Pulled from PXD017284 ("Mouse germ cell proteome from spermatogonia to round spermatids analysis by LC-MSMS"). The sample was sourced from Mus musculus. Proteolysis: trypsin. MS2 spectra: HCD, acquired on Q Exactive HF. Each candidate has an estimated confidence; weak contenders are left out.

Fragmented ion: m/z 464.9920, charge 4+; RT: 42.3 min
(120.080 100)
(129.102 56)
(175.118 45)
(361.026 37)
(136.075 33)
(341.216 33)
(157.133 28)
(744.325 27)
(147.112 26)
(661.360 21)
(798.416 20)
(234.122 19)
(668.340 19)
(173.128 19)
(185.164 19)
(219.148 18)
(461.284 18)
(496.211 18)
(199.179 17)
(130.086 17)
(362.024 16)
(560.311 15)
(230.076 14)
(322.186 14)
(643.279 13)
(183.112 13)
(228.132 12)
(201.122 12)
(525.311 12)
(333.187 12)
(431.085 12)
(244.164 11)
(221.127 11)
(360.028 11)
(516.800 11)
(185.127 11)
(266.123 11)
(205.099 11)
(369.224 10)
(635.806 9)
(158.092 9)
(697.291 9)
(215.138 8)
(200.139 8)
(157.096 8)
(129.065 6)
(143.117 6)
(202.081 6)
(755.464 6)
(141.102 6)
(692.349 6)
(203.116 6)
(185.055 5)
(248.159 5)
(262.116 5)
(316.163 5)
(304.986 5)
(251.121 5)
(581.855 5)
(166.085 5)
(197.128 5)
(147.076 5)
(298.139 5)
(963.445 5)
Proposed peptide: INFVIDN[+0.9840]NKHTGAVSAR
Confidence: 50%
Competing matches: INFVIDNN[+0.9840]KHTGAVSAR (confidence 45%)
The site of the modification is ambiguous.
Assignments, taking the likeliest candidate:
120.080 → immonium F
158.092 → y1-NH3
175.118 → y1
200.139 → a2
228.132 → b2
316.163 → y3-NH3
333.187 → y3
560.311 → y6
635.806 → y12++
661.360 → y7
692.349 → y13++
798.416 → y8